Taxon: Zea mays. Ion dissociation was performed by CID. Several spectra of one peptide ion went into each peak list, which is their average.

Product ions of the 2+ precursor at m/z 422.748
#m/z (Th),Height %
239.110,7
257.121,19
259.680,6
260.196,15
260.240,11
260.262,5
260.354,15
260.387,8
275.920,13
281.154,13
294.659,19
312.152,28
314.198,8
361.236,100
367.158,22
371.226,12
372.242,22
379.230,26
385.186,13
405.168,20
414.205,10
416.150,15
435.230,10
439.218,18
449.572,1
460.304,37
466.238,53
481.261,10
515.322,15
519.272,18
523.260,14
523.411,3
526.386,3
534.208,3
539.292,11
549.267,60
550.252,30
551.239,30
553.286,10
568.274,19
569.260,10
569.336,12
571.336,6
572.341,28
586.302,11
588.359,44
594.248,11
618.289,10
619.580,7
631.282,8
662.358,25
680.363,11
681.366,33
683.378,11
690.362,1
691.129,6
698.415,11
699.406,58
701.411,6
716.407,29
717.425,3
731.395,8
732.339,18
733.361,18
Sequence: QQQVTLK, very high
Monoisotopic mass: 843.4814 Da | Bonds covered: 5 of 6 | Residues whose order the peaks leave open: L6-K7
Peak assignments:
b2-H2O 239.110
b2 257.121
y2 260.196
VTL internal 314.198
y3 361.236
b3-H2O 367.158
b3 385.186
y4 460.304
b4-H2O 466.238
b5-NH3 568.274
y5-NH3 571.336
y5 588.359
b6-H2O 680.363
b6-NH3 681.366
y6-H2O 698.415
y6-NH3 699.406
y6 716.407